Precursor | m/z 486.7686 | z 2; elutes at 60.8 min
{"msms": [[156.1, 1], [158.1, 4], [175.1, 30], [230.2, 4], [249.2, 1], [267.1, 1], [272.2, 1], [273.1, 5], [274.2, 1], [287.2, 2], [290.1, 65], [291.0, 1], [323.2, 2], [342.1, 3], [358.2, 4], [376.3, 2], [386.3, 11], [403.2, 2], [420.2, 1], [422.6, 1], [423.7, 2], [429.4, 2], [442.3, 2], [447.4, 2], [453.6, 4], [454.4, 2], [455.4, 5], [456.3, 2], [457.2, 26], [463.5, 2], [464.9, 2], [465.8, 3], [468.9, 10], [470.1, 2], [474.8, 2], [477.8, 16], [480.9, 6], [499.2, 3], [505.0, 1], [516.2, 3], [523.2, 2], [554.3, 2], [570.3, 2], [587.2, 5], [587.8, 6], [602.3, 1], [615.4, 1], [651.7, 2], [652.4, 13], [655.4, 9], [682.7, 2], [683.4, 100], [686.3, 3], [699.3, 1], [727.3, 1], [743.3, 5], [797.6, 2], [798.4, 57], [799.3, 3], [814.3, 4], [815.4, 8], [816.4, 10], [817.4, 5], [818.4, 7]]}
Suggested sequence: [+229.1629]-GAVEPDR, 0.75; [+229.1629]-GAVPEDR, 0.10
Matched peaks for the first candidate: 158.1 y1-NH3, 175.1 y1, 273.1 y2-NH3, 287.2 b1, 290.1 y2, 358.2 b2, 429.4 a3, 457.2 b3, 477.8 prec-H2O++, 499.2 y4-NH3, 516.2 y4, 655.4 a5, 683.4 b5, 686.3 y6, 798.4 b6, 799.3 b6 isotope

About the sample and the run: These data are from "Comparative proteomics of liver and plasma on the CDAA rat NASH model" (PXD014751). The sample is from Rattus norvegicus. Experimental condition: strain: Han Wistar (RjHan:WI); time: 12 weeks on diet; diet: CDAA and CSAA animals mixed in one TMT plex. Proteolysis was carried out with trypsin. Mass spectrometer: Orbitrap Fusion Lumos. Fragmentation method: CID. Fragments were measured at unit resolution, so match them within 0.5 m/z.